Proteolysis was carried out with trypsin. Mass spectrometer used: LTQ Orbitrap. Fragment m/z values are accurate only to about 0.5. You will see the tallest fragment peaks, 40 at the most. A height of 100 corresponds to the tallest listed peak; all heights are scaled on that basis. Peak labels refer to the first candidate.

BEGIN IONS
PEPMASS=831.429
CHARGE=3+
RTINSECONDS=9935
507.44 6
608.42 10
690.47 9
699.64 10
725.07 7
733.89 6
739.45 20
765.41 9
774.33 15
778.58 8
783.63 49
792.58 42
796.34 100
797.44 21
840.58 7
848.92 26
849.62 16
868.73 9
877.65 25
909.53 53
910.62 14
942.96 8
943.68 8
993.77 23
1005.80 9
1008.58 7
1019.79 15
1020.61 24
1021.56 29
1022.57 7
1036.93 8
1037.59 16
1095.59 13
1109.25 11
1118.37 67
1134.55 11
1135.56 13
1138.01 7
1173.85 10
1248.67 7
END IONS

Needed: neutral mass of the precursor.
2491.265 Da, obtained as 3 × (m/z − 1.00728).

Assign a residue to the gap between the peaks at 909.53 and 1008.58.
It works out to 99.05, which fits valine (V) (residue mass 99.07).

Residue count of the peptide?
24 residues in total.

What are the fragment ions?
507.44 (y(5)), 608.42 (y(6)), 690.47 (b(13)-H2O++), 699.64 (b(13)++), 733.89 (b(14)-H2O++), 739.45 (y(7)), 778.58 (y(8)-H2O), 783.63 (b(15)-H2O++), 792.58 (b(15)++), 796.34 (y(8)), 797.44 (y(8) 13C), 848.92 (b(16)++), 868.73 (b(17)-H2O++), 877.65 (b(17)++), 909.53 (y(9)), 910.62 (y(9) 13C), 942.96 (b(18)++), 993.77 (b(19)++), 1008.58 (y(10)), 1036.93 (b(20)++), 1095.59 (y(11)), 1109.25 (y(22)-H2O++), 1118.37 (y(22)++), 1138.01 (b(22)++), 1173.85 (b(23)++)

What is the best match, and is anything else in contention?
EKPSGNVHQTFTASVLGMTSTTAK
Conf.: 0.99
Not ruled out: n/a

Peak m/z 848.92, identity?
m/z 848.92 = b(16)++; the first 16 residues (EKPSGNVHQTFTASVL), charge 2+.

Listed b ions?
b13, b15, b16, b17, b18, b19, b20, b22 and b23.

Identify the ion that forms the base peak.
m/z 796.34 corresponds to y(8), i.e. the last 8 residues (GMTSTTAK), charge 1+.

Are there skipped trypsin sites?
None were missed.